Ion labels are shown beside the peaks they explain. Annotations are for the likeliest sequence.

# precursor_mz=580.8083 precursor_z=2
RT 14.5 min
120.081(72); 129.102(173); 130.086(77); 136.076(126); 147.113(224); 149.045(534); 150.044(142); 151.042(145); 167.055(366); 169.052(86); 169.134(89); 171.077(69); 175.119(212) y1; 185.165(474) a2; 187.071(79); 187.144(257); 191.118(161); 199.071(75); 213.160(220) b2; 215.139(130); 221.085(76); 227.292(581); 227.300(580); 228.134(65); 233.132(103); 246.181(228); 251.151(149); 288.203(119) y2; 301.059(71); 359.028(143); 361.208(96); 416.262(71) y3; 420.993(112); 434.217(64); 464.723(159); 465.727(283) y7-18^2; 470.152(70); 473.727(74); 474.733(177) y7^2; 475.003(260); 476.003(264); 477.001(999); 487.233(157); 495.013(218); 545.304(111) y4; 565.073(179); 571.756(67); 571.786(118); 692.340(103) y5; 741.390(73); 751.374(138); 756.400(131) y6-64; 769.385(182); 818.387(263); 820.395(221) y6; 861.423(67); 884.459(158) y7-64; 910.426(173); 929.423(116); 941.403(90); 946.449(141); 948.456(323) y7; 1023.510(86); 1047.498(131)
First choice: LVQQM(ox)EQLR (confidence 0.99)
PTMs: oxidation on M5
Chemical formula: C48H85N15O16S
Calculated mass: 1159.6019 Da
Mass error: +0.1 ppm
Bonds covered: 7 of 8
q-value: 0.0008
Protein: Apolipoprotein A-IV (APOA4, P06727)
Taxon: Homo sapiens
Precursor neutral mass: 1159.602 Da
Termini: one end was not made by the enzyme

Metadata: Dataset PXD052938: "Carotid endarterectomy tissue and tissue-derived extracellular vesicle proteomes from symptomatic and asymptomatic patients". The biological source of the sample is Homo sapiens. Enzyme used for proteolysis: trypsin. The instrument was Orbitrap Exploris 480, and the fragmentation method was HCD.